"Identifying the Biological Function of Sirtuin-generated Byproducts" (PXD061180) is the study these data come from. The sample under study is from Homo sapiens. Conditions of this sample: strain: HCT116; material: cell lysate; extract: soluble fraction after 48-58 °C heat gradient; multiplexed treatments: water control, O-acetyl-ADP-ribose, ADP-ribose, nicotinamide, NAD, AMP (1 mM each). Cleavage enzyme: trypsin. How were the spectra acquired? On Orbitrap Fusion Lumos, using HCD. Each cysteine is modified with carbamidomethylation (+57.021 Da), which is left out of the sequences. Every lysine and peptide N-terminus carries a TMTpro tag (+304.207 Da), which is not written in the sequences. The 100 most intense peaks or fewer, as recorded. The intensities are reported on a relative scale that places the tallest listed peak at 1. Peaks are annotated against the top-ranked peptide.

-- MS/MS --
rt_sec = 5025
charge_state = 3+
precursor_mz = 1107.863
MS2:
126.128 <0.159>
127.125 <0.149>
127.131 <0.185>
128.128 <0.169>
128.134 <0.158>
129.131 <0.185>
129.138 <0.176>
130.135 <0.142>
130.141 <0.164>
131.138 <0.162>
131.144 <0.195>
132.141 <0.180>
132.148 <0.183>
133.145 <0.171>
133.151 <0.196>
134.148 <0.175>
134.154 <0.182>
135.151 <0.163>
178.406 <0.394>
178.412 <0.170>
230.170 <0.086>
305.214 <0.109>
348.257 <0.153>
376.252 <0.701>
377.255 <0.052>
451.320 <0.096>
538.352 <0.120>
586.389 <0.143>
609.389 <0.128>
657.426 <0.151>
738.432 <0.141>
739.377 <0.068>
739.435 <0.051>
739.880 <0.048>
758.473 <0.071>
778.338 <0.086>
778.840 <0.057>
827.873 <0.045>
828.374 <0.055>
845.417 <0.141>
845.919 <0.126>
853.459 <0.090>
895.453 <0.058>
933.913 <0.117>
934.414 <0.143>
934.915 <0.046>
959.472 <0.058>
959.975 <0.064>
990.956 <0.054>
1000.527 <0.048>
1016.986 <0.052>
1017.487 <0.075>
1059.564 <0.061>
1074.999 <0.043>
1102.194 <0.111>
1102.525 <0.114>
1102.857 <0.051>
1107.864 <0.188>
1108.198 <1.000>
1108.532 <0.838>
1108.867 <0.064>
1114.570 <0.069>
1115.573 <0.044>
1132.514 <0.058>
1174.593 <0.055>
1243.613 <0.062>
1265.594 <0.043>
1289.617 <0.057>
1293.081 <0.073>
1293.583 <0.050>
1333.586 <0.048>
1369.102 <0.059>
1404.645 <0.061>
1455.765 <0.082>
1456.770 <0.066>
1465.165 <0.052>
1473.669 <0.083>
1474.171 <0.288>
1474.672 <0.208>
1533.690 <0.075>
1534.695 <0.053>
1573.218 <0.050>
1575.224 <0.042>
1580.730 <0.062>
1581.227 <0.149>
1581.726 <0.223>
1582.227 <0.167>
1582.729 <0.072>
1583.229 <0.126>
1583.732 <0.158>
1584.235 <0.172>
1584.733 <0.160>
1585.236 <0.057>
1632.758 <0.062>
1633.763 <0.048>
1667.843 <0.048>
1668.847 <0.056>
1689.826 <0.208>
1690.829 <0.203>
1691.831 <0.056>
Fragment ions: none
Top hit: none found
Observed mass: 3320.567 Da